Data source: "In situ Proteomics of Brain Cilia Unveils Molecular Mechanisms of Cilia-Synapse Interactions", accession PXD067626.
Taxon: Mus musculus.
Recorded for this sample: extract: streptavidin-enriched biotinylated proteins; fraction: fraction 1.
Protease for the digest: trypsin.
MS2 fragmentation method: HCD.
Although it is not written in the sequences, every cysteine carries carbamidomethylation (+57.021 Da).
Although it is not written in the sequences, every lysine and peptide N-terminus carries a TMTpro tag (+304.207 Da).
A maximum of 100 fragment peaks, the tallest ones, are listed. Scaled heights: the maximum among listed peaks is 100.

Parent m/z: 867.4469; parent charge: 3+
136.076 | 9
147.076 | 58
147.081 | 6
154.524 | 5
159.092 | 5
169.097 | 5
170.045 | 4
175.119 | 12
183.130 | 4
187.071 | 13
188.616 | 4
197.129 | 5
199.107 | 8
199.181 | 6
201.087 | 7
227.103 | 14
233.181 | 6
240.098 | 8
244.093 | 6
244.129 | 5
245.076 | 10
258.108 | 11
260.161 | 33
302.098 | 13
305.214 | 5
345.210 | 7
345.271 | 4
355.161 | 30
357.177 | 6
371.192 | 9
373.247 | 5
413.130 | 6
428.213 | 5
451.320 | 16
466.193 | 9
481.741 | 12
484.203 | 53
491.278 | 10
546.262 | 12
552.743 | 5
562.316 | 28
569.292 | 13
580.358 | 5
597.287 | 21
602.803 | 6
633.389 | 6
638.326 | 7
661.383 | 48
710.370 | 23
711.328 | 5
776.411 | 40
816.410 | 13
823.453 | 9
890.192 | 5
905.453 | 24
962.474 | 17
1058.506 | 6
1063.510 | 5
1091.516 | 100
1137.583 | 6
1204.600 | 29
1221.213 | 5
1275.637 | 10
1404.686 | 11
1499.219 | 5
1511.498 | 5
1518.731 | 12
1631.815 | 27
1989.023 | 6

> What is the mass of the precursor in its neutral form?
Take the m/z, subtract 1.00728, multiply what remains by 3, and you get 2599.319 Da.

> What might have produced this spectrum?
* GEAVDEGEIAENLPEQEILIQ [firm]

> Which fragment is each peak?
- 147.08: y1
- 187.07: int. EG
- 199.11: int. PE-CO
- 201.09: int. EA
- 227.10: int. PE
- 240.10: int. EQ-H2O
- 244.09: int. EN
- 245.08: int. DE
- 258.11: int. EQ
- 260.16: y2
- 302.10: int. DEG
- 305.21: whole tag
- 355.16: int. PEQ
- 357.18: int. ENL
- 371.19: int. QEI
- 373.25: y3
- 428.21: int. IAEN
- 484.20: int. PEQE
- 491.28: b2
- 562.32: b3
- 597.29: int. PEQEI
- 633.39: a4
- 661.38: b4
- 710.37: int. PEQEIL
- 776.41: b5
- 905.45: b6
- 962.47: b7
- 1091.52: b8
- 1204.60: b9
- 1275.64: b10
- 1404.69: b11
- 1518.73: b12
- 1631.82: b13

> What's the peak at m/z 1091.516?
m/z 1091.516 is b8: the first 8 residues (GEAVDEGE), charge 1+.

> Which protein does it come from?
Cytoplasmic dynein 1 heavy chain 1 (Dync1h1, Q9JHU4), residues 2117 to 2137.

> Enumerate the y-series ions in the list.
y1, y2 and y3.

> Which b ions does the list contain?
b2, b3, b4, b5, b6, b7, b8, b9, b10, b11, b12 and b13.